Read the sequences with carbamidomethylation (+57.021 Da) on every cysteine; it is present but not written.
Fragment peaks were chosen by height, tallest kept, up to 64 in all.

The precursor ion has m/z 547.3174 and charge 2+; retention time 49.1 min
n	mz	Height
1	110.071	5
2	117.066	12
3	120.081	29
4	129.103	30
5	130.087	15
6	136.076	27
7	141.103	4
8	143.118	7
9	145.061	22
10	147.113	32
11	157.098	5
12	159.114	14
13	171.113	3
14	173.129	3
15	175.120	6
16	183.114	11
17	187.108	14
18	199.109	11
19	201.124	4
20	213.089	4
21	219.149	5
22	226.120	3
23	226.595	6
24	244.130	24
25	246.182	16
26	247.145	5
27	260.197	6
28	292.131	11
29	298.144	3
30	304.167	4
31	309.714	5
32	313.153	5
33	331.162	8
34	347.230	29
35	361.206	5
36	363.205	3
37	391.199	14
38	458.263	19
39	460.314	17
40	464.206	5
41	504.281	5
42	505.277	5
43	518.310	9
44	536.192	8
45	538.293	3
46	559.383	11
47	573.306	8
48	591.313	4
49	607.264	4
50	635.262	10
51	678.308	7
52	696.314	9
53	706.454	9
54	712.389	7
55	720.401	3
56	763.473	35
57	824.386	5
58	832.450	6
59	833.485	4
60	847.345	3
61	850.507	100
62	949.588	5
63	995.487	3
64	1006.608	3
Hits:
- SGVSGFVISLK	0.99
Elemental formula: C50H84N12O15 | Theoretical neutral mass: 1092.6179 Da | Mass error: +2.1 ppm | Neutral mass: 1092.620 Da | Residues the ladder does not order: S1-G2
Matched peaks: a2 117.066, imm(F) 120.081, y1-H2O 129.103, y1-NH3 130.087, b2 145.061, y1 147.113, int GV 157.098, int VS-CO 159.114, int IS-CO 173.129, int IS-H2O 183.114, int VS 187.108, int IS 201.124, int FV-CO 219.149, b3-H2O 226.120, b3 244.130, int FV 247.145, y2 260.197, int SGF 292.131, int GFV 304.167, b4-H2O 313.153, b4 331.162, y3 347.230, int VSGF 391.199, y4 460.314, y5 559.383, y6 706.454, y7 763.473, y8-NH3 833.485, y8 850.507

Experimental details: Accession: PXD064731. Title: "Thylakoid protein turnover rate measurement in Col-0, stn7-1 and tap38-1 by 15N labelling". The sample derives from Arabidopsis thaliana. Sample details: strain: Col-0; genotype: wild type; treatment: 15N metabolic labelling. Protease for the digest: trypsin. Instrument: Orbitrap Exploris 240 (fragmentation by HCD).